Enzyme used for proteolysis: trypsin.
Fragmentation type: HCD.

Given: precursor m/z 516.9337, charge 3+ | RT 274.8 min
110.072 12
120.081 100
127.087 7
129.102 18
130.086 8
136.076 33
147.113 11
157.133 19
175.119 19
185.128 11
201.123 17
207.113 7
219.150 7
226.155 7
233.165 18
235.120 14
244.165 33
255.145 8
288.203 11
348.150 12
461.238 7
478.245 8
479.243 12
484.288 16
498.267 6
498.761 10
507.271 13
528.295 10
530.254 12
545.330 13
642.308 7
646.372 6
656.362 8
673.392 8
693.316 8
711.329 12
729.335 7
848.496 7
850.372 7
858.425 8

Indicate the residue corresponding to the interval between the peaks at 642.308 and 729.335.
The peaks are 87.027 apart, matching serine (S) with residue mass 87.032.

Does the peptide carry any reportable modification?
Nope.

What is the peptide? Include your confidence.
HPMLYSFQTSLPK
Probability: 99%
Runners-up: none

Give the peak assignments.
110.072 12 H immonium
120.081 100 F immonium
127.087 7 n/a
129.102 18 y1-H2O+
130.086 8 y1-NH3+
136.076 33 Y immonium
147.113 11 y1+
157.133 19 n/a
175.119 19 n/a
185.128 11 n/a
201.123 17 int(SL)
207.113 7 n/a
219.150 7 n/a
226.155 7 y2-H2O+
233.165 18 n/a
235.120 14 b2+
244.165 33 y2+
255.145 8 n/a
288.203 11 n/a
348.150 12 b3-H2O+
461.238 7 b4-H2O+
478.245 8 n/a
479.243 12 b4+
484.288 16 n/a
498.267 6 n/a
498.761 10 n/a
507.271 13 n/a
528.295 10 n/a
530.254 12 n/a
545.330 13 y5+
642.308 7 b5+
646.372 6 n/a
656.362 8 y6-NH3+
673.392 8 y6+
693.316 8 n/a
711.329 12 b6-H2O+
729.335 7 b6+
848.496 7 n/a
850.372 7 n/a
858.425 8 n/a

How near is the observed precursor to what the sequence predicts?
The calculated m/z is 516.9342, so the error is -0.9 ppm.